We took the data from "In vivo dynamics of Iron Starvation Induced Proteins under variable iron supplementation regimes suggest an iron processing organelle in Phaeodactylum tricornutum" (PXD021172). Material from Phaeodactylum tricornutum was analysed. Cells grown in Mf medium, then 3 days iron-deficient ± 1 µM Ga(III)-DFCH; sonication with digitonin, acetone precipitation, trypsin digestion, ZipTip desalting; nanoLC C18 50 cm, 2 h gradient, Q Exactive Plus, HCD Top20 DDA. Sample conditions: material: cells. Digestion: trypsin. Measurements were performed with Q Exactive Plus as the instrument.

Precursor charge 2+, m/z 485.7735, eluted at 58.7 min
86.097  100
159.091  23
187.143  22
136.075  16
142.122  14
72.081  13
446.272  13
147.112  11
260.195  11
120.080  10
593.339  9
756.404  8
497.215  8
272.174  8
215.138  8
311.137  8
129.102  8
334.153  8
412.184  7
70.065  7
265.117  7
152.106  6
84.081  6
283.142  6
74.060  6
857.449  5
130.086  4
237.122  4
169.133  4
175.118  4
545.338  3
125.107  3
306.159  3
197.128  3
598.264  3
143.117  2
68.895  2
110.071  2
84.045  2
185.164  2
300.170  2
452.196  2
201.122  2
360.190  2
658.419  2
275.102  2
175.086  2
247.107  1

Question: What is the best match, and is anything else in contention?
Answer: LTYFWIK [firm]

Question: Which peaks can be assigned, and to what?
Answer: 74.060 is imm(T), 84.081 is imm(K-NH3), 86.097 is imm(L/I), 120.080 is imm(F), 129.102 is y1-H2O, 130.086 is y1-NH3, 136.075 is imm(Y), 147.112 is y1, 159.091 is imm(W), 187.143 is a2, 197.128 is b2-H2O, 215.138 is b2, 237.122 is internal-TY-CO, 247.107 is internal-TY-H2O, 260.195 is y2, 265.117 is internal-TY, 272.174 is internal-WI-CO, 283.142 is internal-YF-CO, 300.170 is internal-WI, 306.159 is internal-FW-CO, 311.137 is internal-YF, 334.153 is internal-FW, 360.190 is b3-H2O, 412.184 is internal-TYF, 446.272 is y3, 497.215 is internal-YFW, 593.339 is y4, 598.264 is internal-TYFW, 756.404 is y5, 857.449 is y6

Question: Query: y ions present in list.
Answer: y1, y2, y3, y4, y5 and y6.

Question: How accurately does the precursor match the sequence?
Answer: By calculation the m/z is 485.7735, which means an error of +0.1 ppm.

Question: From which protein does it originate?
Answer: NAD-dependent epimerase/dehydratase domain-containing protein (PTTT1_LOCUS29762, A0A8J9TFB8), residues 317 to 323.

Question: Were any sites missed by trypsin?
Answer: No site was missed.